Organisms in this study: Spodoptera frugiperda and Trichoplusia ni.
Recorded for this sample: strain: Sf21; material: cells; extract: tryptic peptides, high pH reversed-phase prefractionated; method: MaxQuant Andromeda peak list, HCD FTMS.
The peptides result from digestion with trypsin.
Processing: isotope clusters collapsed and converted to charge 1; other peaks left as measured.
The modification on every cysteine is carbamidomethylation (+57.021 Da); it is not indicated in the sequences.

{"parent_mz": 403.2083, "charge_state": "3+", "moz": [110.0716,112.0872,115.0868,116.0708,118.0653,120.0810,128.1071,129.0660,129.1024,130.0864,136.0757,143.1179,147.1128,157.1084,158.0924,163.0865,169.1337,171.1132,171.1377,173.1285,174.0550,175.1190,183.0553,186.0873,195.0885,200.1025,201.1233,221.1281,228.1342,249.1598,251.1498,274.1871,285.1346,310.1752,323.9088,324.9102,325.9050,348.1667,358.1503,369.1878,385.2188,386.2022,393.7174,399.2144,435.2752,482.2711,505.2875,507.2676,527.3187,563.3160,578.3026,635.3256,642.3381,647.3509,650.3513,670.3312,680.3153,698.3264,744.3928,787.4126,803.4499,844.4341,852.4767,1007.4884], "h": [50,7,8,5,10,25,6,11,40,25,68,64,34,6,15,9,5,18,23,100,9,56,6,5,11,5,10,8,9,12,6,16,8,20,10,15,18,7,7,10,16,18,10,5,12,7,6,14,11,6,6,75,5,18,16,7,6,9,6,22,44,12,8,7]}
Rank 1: SLYGHSGPVYK
Assignment confidence: 99%
Chemical formula: C56H82N14O16
Monoisotopic mass: 1206.6033 Da
Mass error: -0.2 ppm
Matched intensity: 37%
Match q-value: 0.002
Ion assignments: 147.1128 is y1, 310.1752 is y2, 563.3160 is y5, 650.3513 is y6, 787.4126 is y7, 844.4341 is y8, 1007.4884 is y9, 201.1233 is b2, 129.1024 is y1-H2O, 130.0864 is y1-NH3, 173.1285 is a2, 358.1503 is internal YGH, 110.0716 is imm. H, 136.0757 is imm. Y